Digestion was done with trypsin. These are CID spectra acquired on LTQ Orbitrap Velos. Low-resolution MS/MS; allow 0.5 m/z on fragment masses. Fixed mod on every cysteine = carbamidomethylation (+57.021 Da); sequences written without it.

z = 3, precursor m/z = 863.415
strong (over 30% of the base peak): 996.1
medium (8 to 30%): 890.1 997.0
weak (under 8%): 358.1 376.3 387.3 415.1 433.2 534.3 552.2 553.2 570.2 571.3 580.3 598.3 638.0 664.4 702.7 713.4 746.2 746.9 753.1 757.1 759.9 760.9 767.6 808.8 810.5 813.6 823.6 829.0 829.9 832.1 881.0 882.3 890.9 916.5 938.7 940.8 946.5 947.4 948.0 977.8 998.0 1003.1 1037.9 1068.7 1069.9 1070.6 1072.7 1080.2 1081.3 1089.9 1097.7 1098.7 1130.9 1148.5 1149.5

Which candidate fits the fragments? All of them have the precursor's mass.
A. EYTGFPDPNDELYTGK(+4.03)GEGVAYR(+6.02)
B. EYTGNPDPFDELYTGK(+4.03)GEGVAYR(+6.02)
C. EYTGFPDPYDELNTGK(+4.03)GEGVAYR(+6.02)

C.

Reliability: 99%
Fragment assignments: 415.1 = y3, 433.2 = b4-18, 664.4 = y18^3, 713.4 = y19^3, 890.1 = y16^2, 947.4 = y17^2, 996.1 = y18^2, 1069.9 = y19^2, 1148.5 = y21^2